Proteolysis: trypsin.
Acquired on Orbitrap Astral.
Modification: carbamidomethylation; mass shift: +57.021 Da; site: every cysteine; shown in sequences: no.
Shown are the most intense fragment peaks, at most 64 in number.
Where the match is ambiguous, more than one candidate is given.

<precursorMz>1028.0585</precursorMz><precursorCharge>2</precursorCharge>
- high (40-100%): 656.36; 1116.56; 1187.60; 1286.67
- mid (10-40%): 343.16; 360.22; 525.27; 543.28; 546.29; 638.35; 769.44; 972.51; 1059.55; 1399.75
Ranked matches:
  IGGDITVLVAGSGAQAVADAAAK (prob. 0.90)
Modifications: none | Chemical formula: C88H151N25O31 | Theoretical neutral mass: 2054.1008 Da | Backbone bonds with an ion: 9 of 22 | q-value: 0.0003 | Precursor neutral mass: 2054.102 Da | Order not fixed by the main ion series: I1-D4, I5-V7, G13-V17, A18-D19, A20-K23
Fragment ions:
b4	343.16
y4	360.22
y6	546.29
b7-H2O	638.35
b7	656.36
b8	769.44
y11	972.51
y12	1059.55
y13	1116.56
y14	1187.60
y15	1286.67
y16	1399.75